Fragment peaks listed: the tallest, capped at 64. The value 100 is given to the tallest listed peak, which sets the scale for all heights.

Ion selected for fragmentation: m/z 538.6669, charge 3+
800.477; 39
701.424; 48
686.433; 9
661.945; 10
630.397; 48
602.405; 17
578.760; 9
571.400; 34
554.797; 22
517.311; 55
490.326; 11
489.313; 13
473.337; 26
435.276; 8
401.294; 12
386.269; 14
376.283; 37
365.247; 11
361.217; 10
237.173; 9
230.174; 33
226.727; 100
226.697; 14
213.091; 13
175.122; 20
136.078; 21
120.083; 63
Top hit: (tmt)-VGMIAINDGILLR (confidence 99%)
Modifications: a TMT 6/10/11-plex tag on the N-terminus
Molecular formula: C69[13C]4H129N18[15N]O19S
Precursor error: +15.6 ppm
Measured neutral mass: 1612.979 Da
Stretches of unproven order: V1-G2, A5-I6, G9-I10
Ions assigned:
800.477; 39 <y7>
701.424; 48 <?>
686.433; 9 <y6>
661.945; 10 <?>
630.397; 48 <b4>
602.405; 17 <a4>
578.760; 9 <?>
571.400; 34 <y5>
554.797; 22 <?>
517.311; 55 <b3>
490.326; 11 <?>
489.313; 13 <a3>
473.337; 26 <?>
435.276; 8 <?>
401.294; 12 <y3>
386.269; 14 <b2>
376.283; 37 <?>
365.247; 11 <?>
361.217; 10 <?>
237.173; 9 <?>
230.174; 33 <whole tag>
226.727; 100 <?>
226.697; 14 <?>
213.091; 13 <?>
175.122; 20 <y1>
136.078; 21 <?>
120.083; 63 <?>

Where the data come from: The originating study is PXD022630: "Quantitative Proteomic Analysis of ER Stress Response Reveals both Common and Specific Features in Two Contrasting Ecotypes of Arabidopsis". Species sampled: Arabidopsis thaliana. Sample conditions: material: whole seedlings. The protease used was trypsin. Instrument: Q Exactive (fragmentation by HCD).